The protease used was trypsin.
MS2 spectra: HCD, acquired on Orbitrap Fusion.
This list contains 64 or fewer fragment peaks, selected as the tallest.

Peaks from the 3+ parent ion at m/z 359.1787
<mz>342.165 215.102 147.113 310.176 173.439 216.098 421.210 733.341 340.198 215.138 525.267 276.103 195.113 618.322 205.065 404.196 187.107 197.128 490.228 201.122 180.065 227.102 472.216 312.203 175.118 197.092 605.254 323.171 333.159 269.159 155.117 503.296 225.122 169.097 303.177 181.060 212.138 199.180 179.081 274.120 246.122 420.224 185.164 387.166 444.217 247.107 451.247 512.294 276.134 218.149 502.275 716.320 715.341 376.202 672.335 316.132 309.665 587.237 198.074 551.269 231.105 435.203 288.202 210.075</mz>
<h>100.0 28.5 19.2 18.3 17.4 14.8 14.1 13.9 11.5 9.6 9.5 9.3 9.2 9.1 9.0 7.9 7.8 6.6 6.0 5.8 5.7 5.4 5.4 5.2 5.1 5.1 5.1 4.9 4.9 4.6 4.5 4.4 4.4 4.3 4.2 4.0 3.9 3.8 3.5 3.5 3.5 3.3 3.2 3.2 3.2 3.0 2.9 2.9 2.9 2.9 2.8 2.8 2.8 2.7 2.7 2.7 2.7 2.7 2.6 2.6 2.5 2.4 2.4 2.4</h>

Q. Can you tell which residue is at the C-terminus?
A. The residue is lysine (K).

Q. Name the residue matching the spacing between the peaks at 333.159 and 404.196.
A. The match is alanine (A): gap 71.037, residue mass 71.037.

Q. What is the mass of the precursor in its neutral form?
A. Mass (neutral) 1074.514 Da, computed as (m/z − 1.00728) × 3.

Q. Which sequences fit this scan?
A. {"KM(+15.99)GAFSQYK": 0.99}

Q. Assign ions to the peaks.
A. 147.113 (y(1)) | 212.138 (b(2)-CH4SO) | 269.159 (b(3)-CH4SO) | 276.134 (b(2)) | 310.176 (y(2)) | 316.132 (b(3)-NH3) | 333.159 (b(3)) | 340.198 (b(4)-CH4SO) | 376.202 (a(4)) | 387.166 (b(4)-NH3) | 404.196 (b(4)) | 420.224 (y(3)-H2O) | 421.210 (y(3)-NH3) | 525.267 (y(4)) | 551.269 (b(5)) | 672.335 (y(5))